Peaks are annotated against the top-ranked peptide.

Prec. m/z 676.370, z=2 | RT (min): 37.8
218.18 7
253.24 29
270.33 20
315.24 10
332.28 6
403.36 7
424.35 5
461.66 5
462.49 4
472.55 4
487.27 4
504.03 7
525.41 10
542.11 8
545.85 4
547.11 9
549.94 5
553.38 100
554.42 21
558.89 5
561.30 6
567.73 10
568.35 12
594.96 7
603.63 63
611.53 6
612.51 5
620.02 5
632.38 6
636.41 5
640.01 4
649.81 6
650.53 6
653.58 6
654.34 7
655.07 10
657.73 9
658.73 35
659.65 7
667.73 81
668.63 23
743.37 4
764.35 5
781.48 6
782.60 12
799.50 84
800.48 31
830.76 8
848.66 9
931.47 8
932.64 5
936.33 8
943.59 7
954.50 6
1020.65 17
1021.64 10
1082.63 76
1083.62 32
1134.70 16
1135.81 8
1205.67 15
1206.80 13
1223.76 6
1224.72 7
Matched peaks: 218.18 y(2), 253.24 b(2)-NH3, 270.33 b(2), 315.24 y(3)-NH3, 332.28 y(3), 403.36 y(4), 424.35 b(4), 487.27 y(5)-NH3, 525.41 a(5), 553.38 b(5), 554.42 b(5) 13C, 603.63 b(12)++, 620.02 y(12)++, 632.38 b(6)-H2O, 650.53 b(6), 667.73 precursor-H2O++, 781.48 y(8)-H2O, 799.50 y(8), 800.48 y(8) 13C, 848.66 b(8), 1020.65 b(10), 1021.64 b(10) 13C, 1082.63 y(11), 1083.62 y(11) 13C, 1134.70 b(11), 1135.81 b(11) 13C, 1205.67 b(12), 1206.80 b(12) 13C
Peptide candidates:
1) LRPGEPPTTANAK: 0.99
Modifications: none
Elemental formula: C58H98N18O19
Explained intensity: 71%
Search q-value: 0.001
Measured neutral mass: 1350.725 Da

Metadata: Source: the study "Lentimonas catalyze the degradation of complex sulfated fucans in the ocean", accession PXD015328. Recorded for this sample: organism: Lentimonas sp; material: cells; extract: soluble proteins, in-gel tryptic digest. Digestion enzyme: trypsin. Recorded with CID fragmentation (instrument: LTQ Orbitrap). Fragment masses are of low resolution, good to about 0.5 m/z.